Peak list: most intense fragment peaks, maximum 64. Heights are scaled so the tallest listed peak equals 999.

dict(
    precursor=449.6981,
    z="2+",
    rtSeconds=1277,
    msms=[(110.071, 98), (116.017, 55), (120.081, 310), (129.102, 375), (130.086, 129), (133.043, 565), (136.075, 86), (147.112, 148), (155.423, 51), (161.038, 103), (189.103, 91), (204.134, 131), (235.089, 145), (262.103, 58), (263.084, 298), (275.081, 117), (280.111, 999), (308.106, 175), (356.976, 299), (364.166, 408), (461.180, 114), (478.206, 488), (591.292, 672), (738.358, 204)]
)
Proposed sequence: C[+57.0215]FLNC[+57.0215]GK (0.99)
Modified residues: carbamidomethylation on C1 and carbamidomethylation on C5
Monoisotopic mass: 897.3837 Da
Share of listed intensity explained: 79%
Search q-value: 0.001
Order taken from the database: none
Ion assignments:
a(2) 280.111
y(5) 591.292
a(1) 133.043
y(4) 478.206
y(3) 364.166
y(1)-H2O 129.102
imm. F 120.081
y(6) 738.358
b(2) 308.106
y(1) 147.112
y(2) 204.134
y(1)-NH3 130.086
internal NC[+57.0215] 275.081
y(4)-NH3 461.180

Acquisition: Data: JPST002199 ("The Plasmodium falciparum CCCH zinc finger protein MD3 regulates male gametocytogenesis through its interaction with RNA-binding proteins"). Conditions of this sample: organism: Plasmodium falciparum. The protease here was trypsin. Which fragmentation method? HCD.